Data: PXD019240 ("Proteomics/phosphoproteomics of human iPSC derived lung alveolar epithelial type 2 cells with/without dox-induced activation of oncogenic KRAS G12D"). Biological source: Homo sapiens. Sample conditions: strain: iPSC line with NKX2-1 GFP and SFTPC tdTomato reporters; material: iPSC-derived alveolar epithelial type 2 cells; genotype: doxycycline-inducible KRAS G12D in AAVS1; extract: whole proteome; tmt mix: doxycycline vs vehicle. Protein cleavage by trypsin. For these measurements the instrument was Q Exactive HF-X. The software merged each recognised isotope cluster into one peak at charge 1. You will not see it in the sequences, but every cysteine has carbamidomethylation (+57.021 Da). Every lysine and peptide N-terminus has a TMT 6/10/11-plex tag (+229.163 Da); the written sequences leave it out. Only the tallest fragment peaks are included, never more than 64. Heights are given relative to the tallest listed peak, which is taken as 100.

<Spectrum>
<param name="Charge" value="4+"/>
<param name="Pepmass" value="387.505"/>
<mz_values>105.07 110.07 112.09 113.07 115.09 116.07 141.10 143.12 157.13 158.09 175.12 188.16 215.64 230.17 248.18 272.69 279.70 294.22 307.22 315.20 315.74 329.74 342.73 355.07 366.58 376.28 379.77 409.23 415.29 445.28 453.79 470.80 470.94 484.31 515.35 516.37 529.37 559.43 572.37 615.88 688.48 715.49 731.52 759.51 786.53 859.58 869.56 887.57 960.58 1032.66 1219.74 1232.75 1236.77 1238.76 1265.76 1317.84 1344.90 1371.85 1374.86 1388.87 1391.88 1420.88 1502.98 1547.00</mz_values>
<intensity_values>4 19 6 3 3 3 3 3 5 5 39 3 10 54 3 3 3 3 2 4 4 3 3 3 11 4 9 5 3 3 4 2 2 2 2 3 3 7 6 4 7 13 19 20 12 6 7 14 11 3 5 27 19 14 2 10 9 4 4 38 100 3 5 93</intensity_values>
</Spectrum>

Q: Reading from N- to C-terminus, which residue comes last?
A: Arginine, i.e. R.

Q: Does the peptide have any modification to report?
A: No, none.

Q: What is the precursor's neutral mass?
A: The expression (m/z − 1.00728) × 4 evaluates to 1545.991 Da.

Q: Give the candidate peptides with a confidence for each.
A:
* KAGATAGKR (prob. 0.99)

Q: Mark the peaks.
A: 175.12 [y1+]; 445.28 [y7++]; 960.58 [y8+]; 294.22 [b1++]; 329.74 [b2++]; 715.49 [b3+]; 786.53 [b4+]; 887.57 [b5+]; 158.09 [y1-NH3+]; 515.35 [y2-NH3+]; 572.37 [y3-NH3+]; 869.56 [b5-H2O+]; 470.80 [b6-H2O++]; 559.43 [a1+]; 859.58 [a5+]; 1547.00 [parent+]; 112.09 [immonium R-NH3]; 230.17 [intact tag]

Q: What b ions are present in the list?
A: b1, b2, b3, b4 and b5.